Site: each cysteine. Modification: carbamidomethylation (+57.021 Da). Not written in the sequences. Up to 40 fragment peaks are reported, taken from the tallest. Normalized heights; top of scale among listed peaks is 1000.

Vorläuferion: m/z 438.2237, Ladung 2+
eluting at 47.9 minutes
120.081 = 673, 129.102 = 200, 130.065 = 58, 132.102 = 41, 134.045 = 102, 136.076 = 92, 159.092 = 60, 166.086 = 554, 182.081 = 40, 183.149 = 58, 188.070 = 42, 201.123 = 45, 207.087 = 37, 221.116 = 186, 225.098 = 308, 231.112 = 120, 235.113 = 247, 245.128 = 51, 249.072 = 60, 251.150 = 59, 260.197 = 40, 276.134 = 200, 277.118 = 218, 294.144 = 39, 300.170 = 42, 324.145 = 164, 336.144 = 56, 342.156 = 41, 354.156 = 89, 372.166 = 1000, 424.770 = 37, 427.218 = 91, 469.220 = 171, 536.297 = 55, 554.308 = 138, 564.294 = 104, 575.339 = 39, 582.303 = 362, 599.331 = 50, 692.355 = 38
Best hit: HSFPLQF
Confidence: very high, 99%
Runners-up: none found
Mass error: -1.0 ppm
Matched intensity: 70%
Backbone bonds with an ion: 5 of 6
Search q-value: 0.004
Protein match: Leucine-rich PPR motif-containing protein, mitochondrial (LRPPRC, P42704)
Location: 403-409
Organism: Homo sapiens
Specificity: one end was not made by the enzyme
Explained peaks: 166.086: y1 +F, 294.144: y2 +Q, 225.098: b2 +HS, 372.166: b3 +F, 469.220: b4 +P, 235.113: b4++, 582.303: b5 +L, 276.134: y2-H2O, 277.118: y2-NH3, 207.087: b2-H2O, 354.156: b3-H2O, 564.294: b5-H2O, 692.355: b6-H2O, 554.308: a5, 245.128: internal FP, 120.081: imm(F)

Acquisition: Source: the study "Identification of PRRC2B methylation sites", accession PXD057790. Material from Homo sapiens was analysed. The study asks whether arginines in the RG-rich regions of the human RNA-binding protein PRRC2B are methylated. HA-tagged PRRC2B was immunoprecipitated from transfected HEK 293T cells, digested with chymotrypsin and analysed by LC-MS/MS to map methylated arginines. Conditions of this sample: strain: HEK 293T; extract: chymotrypsin digest. Protein digestion was performed with chymotrypsin. Acquisition details: instrument Q Exactive, fragmentation HCD.